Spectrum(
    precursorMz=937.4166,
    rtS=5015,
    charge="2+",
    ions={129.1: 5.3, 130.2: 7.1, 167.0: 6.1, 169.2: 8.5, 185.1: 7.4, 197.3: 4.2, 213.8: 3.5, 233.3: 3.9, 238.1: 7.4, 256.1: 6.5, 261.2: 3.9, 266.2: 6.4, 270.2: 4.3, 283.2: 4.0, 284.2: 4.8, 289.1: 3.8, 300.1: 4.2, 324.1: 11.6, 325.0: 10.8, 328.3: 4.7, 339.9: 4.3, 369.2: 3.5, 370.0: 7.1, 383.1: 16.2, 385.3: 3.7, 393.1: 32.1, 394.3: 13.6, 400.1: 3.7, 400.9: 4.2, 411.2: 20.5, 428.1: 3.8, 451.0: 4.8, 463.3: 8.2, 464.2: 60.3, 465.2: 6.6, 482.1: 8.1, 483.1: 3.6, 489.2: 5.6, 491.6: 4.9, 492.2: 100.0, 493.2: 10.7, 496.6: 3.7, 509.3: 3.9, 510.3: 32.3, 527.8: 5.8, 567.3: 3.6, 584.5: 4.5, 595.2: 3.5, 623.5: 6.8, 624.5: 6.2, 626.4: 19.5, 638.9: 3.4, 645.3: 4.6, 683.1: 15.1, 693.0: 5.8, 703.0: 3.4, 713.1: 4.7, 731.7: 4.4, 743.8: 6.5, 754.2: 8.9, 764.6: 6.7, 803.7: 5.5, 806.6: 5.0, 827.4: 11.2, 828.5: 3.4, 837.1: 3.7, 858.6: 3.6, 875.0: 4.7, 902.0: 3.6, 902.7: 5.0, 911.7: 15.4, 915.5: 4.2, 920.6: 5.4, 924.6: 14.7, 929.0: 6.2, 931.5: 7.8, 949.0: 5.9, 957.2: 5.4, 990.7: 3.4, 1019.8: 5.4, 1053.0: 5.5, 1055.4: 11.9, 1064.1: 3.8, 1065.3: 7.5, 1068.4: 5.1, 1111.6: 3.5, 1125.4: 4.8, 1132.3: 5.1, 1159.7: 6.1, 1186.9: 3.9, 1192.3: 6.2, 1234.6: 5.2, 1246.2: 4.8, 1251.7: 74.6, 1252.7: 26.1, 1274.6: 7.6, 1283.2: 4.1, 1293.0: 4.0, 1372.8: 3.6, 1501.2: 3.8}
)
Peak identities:
ion	m/z
y2	289.1
y4	489.2
y7	924.6
y8	1055.4
y10	1251.7
y10^2	626.4
y11^2	683.1
b3	324.1
b4	411.2
b5	510.3
b6	623.5
y10-NH3	1234.6
b4-H2O	393.1
b5-H2O	492.2
a4	383.1
a5	482.1
a6	595.2
y10 iso1	1252.7
Assignment: [Gln->pyro-Glu]-QDPSVIPVMC[Carbamidomethyl]C[Carbamidomethyl]DTVNR
How sure: very high
Chemical formula: C76H124N22O27S3 | Calculated mass: 1872.8168 Da | Bonds covered: 8 of 15 | Order not shown by the fragments: Q1-P3, P7-V8, C10-D12, T13-V14, N15-R16

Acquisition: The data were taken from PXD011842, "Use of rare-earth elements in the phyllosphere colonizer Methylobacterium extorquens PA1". Biological source: Methylorubrum extorquens PA1. Conditions of this sample: strain: PA1; material: bacterial cells; setting: in planta (Arabidopsis thaliana phyllosphere). The peptides come from proteins digested with trypsin. Acquired on Orbitrap Fusion with HCD. The fragment scans are low resolution (about ±0.5 m/z).